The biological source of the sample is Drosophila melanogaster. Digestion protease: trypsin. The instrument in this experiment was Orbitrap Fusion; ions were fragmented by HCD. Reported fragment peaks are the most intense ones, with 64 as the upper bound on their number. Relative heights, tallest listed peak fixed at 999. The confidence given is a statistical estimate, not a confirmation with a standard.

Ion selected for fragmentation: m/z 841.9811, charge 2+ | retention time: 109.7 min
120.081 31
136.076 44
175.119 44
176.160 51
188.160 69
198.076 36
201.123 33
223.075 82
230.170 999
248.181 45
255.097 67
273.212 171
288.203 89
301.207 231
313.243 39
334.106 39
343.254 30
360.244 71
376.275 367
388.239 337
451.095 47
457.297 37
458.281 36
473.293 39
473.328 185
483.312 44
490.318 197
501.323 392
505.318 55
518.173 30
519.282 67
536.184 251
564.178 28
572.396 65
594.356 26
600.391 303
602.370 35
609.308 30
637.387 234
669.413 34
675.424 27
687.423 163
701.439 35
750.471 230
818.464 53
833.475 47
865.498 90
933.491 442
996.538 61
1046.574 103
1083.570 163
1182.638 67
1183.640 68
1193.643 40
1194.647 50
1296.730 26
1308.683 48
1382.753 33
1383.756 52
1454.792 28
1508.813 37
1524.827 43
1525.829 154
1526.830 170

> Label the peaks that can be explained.
120.081 immonium F; 201.123 internal-SL; 230.170 cleaved tag; 273.212 a1; 301.207 b1; 334.106 internal-SMD; 360.244 a2; 376.275 y1; 388.239 b2; 473.293 y2-NH3; 473.328 a3; 483.312 b3-H2O; 490.318 y2; 501.323 b3; 572.396 a4; 600.391 b4; 637.387 y3; 669.413 b5-H2O; 687.423 b5; 750.471 y4; 818.464 b6; 833.475 p-NH3++; 865.498 y5; 933.491 b7; 996.538 y6; 1046.574 b8; 1083.570 y7; 1182.638 y8; 1183.640 y8 13C; 1193.643 b9; 1194.647 b9 13C; 1382.753 y10; 1383.756 y10 13C

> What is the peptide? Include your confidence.
[TMT6plex]-ASLVSMDIFNK[TMT6plex] (near certain, 99%)

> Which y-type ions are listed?
y1, y2, y3, y4, y5, y6, y7, y8 and y10.

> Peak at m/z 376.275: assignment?
That's y1 at m/z 376.275, in other words the last residue (K), charge 1+.

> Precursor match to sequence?
We calculate m/z 841.9812, so the error is -0.1 ppm.